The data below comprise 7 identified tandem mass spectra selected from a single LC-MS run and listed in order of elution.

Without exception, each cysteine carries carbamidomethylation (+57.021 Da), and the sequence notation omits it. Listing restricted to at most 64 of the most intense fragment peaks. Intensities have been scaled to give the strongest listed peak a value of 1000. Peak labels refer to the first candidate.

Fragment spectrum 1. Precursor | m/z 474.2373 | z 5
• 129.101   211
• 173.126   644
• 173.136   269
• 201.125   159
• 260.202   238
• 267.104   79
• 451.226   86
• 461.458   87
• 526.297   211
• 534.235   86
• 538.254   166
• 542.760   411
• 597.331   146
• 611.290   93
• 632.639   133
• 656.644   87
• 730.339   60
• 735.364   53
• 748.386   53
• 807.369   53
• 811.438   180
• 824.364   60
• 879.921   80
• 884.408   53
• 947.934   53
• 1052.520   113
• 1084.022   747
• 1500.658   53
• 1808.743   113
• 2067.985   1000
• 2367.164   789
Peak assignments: y2 = 260.202; y4 = 526.297; y5 = 597.331; y7 = 811.438; y12 2+ = 730.339; y15 2+ = 879.921; y16 3+ = 632.639; y18 = 2067.985; y19 2+ = 1084.022; b2 = 201.125; a2 = 173.126; parent = 2367.164
Peptide: SLVTAHNGKDEEM[+15.9949]KDVAHELK (prob. 90%)

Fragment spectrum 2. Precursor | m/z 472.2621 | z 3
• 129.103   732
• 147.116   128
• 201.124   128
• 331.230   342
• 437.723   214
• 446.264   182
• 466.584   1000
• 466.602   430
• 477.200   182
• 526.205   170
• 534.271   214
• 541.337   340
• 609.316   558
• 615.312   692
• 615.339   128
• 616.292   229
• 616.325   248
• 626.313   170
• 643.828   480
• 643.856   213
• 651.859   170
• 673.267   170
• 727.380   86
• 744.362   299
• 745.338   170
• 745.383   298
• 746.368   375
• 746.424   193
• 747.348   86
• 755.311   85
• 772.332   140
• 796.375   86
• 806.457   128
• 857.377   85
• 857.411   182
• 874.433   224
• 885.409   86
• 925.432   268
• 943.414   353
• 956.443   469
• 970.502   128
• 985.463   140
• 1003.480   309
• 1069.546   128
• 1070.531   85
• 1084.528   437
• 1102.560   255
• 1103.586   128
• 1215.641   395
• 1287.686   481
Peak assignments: y3 = 331.230; y4 = 446.264; y5 = 609.316; y6 = 746.368; y7 = 874.433; y7 2+ = 437.723; y8 = 1003.480; y9 = 1102.560; y10 = 1215.641; y11 2+ = 643.828; b5 = 541.337; b7 = 806.457; b9 = 1084.528; y1-H2O = 129.103; y2-NH3 = 201.124; y7-NH3 = 857.411; y8-H2O = 985.463; b9-NH3 2+ = 534.271; b11-NH3 2+ = 626.313; parent-NH3 3+ = 466.584
Peptide: KALVEQHYDIAK (prob. 99%)

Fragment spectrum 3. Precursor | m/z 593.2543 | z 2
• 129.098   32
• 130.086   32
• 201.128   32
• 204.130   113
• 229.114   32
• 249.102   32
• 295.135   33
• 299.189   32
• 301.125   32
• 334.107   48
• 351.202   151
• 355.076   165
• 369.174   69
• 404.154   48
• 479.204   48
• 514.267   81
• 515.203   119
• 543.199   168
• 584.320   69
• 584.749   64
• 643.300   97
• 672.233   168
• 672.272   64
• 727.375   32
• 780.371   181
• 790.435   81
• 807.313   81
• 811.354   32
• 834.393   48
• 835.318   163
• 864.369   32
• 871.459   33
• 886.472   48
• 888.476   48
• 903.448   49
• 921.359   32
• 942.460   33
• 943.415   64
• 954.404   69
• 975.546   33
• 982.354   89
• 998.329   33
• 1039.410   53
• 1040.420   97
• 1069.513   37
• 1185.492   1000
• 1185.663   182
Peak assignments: y2 = 204.130; y3 = 351.202; y4 = 514.267; y5 = 643.300; y6 = 780.371; y7 = 943.415; b4 = 543.199; b5 = 672.233; b6 = 835.318; b8 = 1039.410; y1-NH3 = 130.086; a4 = 515.203; a6 = 807.313; parent-NH3 2+ = 584.749; parent = 1185.492
Peptide: [-17.0265]-QMYHEYFGK (prob. 99%)

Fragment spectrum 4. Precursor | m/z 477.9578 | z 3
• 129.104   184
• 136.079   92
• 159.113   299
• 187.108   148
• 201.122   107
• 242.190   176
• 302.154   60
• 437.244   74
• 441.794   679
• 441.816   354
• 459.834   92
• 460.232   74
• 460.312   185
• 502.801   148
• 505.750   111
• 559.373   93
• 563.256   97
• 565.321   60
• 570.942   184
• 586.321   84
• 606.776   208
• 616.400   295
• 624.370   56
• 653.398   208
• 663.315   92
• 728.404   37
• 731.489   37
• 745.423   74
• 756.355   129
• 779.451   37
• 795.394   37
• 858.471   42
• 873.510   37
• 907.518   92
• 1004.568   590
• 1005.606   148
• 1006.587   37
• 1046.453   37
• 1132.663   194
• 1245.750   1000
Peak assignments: y4 = 460.312; y5 = 559.373; y6 = 616.400; y7 = 779.451; y9 = 907.518; y10 = 1004.568; y10 2+ = 502.801; y11 = 1132.663; y12 = 1245.750; b2 = 187.108; b7 = 653.398; b9 2+ = 437.244; b6-NH3 = 565.321; a2 = 159.113; int SL = 201.122; imm Y = 136.079
Peptide: SVLKPGAYGVSLIK (prob. 99%)

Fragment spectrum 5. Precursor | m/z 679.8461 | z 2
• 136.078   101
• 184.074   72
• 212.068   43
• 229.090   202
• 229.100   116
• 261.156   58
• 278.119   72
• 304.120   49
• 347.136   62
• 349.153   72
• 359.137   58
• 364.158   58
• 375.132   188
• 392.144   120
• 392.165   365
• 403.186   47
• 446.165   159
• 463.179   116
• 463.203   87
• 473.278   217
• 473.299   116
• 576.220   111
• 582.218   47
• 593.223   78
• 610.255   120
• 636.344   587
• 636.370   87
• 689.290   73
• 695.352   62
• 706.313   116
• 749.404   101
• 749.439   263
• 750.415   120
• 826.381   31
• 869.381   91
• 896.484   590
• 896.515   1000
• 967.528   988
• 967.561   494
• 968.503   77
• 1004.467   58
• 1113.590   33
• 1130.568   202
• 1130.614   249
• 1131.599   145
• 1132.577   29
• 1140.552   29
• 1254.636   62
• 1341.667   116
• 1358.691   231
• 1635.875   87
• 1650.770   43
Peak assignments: y4 = 473.278; y5 = 636.344; y6 = 749.439; y7 = 896.484; y8 = 967.528; y9 = 1130.614; b2 = 229.090; b5 = 610.255; y9-NH3 = 1113.590; b2-NH3 = 212.068; b3-NH3 = 375.132; b4-NH3 = 446.165; b5-NH3 = 593.223; b6-NH3 = 706.313; b7-NH3 = 869.381; a3 = 364.158; int FL = 261.156; imm Y = 136.078
Peptide: NNYAFLYANIR (prob. 99%)

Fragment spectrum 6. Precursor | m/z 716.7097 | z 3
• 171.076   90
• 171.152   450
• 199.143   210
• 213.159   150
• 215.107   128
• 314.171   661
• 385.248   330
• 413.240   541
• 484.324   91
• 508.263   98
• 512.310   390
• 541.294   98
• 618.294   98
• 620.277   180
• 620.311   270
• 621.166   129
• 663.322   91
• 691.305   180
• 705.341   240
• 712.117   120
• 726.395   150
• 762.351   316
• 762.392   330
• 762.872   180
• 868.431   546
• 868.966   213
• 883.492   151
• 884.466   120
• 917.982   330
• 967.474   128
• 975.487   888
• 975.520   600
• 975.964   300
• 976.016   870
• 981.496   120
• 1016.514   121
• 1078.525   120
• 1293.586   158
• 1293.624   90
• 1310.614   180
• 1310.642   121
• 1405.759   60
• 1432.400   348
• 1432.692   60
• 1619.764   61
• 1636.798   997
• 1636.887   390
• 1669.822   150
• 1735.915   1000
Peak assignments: y10 = 1310.614; y11 2+ = 705.341; y13 = 1636.798; y14 2+ = 868.431; y15 2+ = 917.982; y16 2+ = 975.487; b2 = 199.143; b3 = 314.171; b4 = 413.240; b5 = 512.310; y10-NH3 = 1293.586; y13-NH3 = 1619.764; y17-NH3 2+ = 1016.514; a2 = 171.152; int VI = 213.159
Peptide: VVDVVINVPTYLTDCERR (prob. 90%)

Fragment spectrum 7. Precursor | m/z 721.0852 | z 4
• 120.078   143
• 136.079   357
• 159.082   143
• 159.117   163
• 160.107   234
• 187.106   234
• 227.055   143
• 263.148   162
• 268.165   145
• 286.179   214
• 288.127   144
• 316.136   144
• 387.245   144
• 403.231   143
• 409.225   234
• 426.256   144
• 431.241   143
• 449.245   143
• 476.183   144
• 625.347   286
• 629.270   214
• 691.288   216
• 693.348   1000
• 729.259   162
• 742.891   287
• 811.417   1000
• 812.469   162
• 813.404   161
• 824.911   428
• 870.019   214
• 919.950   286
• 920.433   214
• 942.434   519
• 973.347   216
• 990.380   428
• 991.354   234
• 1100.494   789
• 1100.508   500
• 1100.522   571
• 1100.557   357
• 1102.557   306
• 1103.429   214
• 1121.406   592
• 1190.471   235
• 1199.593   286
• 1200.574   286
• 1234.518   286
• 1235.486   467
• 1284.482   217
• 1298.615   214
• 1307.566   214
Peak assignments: y5 = 625.347; y7 = 811.417; y8 = 942.434; y10 = 1100.508; y11 = 1199.593; y13 2+ = 693.348; y14 2+ = 742.891; b2 = 316.136; b8 = 990.380; b9 = 1121.406; b10 = 1234.518; b8-NH3 = 973.347; b9-H2O = 1103.429; int VSV-H2O = 268.165; int VSV = 286.179; int YVSV = 449.245; imm Y = 136.079
Peptide: WESKNDDDMIYVSVVSAMGEEHALR (prob. 90%)

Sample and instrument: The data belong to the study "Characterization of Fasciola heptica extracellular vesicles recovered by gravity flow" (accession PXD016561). The biological material was derived from Fasciola hepatica. Sample details: material: extracellular vesicles from excretory-secretory products; time: adult stage, 5 h culture; extract: gravity flow dialysis isolation. The protein sample was treated with trypsin for digestion.